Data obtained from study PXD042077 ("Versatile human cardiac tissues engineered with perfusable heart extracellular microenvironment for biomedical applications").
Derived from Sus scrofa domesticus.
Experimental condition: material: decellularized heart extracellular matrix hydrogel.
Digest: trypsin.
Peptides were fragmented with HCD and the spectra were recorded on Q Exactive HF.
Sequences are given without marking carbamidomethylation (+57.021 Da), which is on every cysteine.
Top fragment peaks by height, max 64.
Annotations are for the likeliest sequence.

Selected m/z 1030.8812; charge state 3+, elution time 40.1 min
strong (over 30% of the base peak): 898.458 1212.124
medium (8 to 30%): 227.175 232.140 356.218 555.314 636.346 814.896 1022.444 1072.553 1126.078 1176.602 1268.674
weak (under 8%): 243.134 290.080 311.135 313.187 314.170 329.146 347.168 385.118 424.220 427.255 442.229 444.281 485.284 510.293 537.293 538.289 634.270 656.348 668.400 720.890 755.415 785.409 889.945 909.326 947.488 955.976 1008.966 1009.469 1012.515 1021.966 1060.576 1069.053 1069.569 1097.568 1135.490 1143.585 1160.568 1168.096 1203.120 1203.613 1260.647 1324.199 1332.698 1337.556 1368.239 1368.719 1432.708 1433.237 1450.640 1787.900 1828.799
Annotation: 636.346 [y5] | 947.488 [y8] | 1060.576 [y9] | 720.890 [y12^2] | 785.409 [y13^2] | 898.458 [y15^2] | 955.976 [y16^2] | 1012.515 [y17^2] | 1069.053 [y18^2] | 1097.568 [y19^2] | 1126.078 [y20^2] | 1176.602 [y21^2] | 1212.124 [y22^2] | 1268.674 [y23^2] | 1332.698 [y24^2] | 227.175 [b2] | 356.218 [b3] | 427.255 [b4] | 555.314 [b5] | 668.400 [b6] | 889.945 [y15-NH3^2] | 1168.096 [y21-NH3^2] | 1203.120 [y22-H2O^2] | 1203.613 [y22-NH3^2] | 538.289 [b5-NH3] | 243.134 [LE internal] | 311.135 [EAQ-H2O internal] | 313.187 [AQI internal] | 314.170 [LEA internal] | 329.146 [EAQ internal] | 442.229 [LEAQ internal]
Likeliest peptide: LLEAQIATGGIIDPEESHRLPVDVAYQR
Reliability: almost certain, 99%
PTMs: none
Chemical formula: C136H220N38O44
Bond coverage: 17 of 27
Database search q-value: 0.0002
Order taken from the database: P14-E15, S17-R19, P21-D23, V24-R28